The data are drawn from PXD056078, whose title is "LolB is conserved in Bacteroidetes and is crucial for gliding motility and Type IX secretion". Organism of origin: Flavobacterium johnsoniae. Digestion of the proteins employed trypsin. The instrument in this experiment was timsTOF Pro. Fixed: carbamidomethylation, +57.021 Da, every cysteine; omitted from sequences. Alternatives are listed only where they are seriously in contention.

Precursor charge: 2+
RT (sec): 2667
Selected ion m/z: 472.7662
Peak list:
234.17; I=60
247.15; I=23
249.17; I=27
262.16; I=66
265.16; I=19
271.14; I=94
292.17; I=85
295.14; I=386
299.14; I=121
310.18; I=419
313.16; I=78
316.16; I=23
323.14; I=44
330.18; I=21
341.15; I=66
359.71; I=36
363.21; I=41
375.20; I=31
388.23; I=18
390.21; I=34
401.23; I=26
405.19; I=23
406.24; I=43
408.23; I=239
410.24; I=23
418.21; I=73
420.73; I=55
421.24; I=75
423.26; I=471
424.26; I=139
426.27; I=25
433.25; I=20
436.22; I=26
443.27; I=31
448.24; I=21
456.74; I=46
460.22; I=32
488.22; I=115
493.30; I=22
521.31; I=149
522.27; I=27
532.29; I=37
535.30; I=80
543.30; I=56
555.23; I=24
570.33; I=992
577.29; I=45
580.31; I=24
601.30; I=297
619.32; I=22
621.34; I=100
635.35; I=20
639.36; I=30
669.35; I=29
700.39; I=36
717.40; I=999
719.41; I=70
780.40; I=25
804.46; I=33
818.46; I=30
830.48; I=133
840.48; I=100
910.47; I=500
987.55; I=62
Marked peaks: y5 = 717.40, y4 = 570.33, y3 = 423.26, y2 = 310.18, int. FF = 295.14, int. LFF = 408.23, int. LFFI = 521.31, y6 = 830.48, b3 = 375.20, b4 = 522.27, b6-18 = 780.40, b5 = 635.35
First choice: NLFFIYK
Match confidence: 0.99
Could also be: n/a
Mods: none | Elemental formula: C49H69N9O10 | Monoisotopic mass: 943.5167 Da | Precursor mass error: +1.2 ppm | Bonds covered: 5 of 6 | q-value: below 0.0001 | Residues the ladder does not order: Y6-K7